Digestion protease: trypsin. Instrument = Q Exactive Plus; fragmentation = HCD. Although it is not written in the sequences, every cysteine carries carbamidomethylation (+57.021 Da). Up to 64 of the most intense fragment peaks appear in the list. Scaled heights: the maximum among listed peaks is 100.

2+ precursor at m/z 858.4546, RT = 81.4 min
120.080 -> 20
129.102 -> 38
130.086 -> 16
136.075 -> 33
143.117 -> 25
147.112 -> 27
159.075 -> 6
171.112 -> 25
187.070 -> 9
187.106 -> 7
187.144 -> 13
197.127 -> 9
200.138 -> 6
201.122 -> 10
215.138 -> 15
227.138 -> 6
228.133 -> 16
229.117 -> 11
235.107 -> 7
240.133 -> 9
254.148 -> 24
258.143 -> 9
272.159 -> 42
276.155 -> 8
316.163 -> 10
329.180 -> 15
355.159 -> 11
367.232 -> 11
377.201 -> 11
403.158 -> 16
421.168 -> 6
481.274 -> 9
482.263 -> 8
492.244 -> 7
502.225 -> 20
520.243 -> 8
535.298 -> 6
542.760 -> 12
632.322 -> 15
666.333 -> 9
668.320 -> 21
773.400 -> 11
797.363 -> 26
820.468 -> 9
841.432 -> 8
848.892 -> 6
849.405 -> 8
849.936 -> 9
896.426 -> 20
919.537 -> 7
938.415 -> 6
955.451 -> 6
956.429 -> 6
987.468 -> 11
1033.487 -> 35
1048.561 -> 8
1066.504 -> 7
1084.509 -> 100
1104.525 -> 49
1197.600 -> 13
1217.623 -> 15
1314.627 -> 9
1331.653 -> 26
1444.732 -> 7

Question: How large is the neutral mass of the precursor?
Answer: It comes to 1714.895 Da, via (m/z − 1.00728) × 2.

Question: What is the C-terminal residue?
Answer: K, that is, lysine.

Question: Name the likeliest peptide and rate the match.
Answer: GITINIAHVEYQTEK
Certainty: 99%

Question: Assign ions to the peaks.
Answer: y(1)-H2O (129.102) | y(1)-NH3 (130.086) | immonium Y (136.075) | a(2) (143.117) | y(1) (147.112) | b(2) (171.112) | internal IT-CO (187.144) | internal IT-H2O (197.127) | internal IN-CO (200.138) | internal VE-CO (201.122) | internal IT (215.138) | internal IN (228.133) | internal VE (229.117) | b(3)-H2O (254.148) | y(2)-H2O (258.143) | b(3) (272.159) | y(2) (276.155) | internal TIN (329.180) | b(4)-H2O (367.232) | y(3) (377.201) | internal EYQ-H2O (403.158) | internal EYQ (421.168) | b(5)-H2O (481.274) | b(5)-NH3 (482.263) | y(11)²⁺ (666.333) | y(5) (668.320) | y(13)²⁺ (773.400) | y(6) (797.363) | b(8) (820.468) | parent-NH3²⁺ (849.936) | y(7) (896.426) | b(9) (919.537) | y(8) (1033.487) | b(10) (1048.561) | y(9) (1104.525) | y(10) (1217.623) | y(11)-NH3 (1314.627) | y(11) (1331.653) | y(12) (1444.732)

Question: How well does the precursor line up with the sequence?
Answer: m/z calculated: 858.4518. Resulting error: +3.3 ppm.

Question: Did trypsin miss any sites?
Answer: None.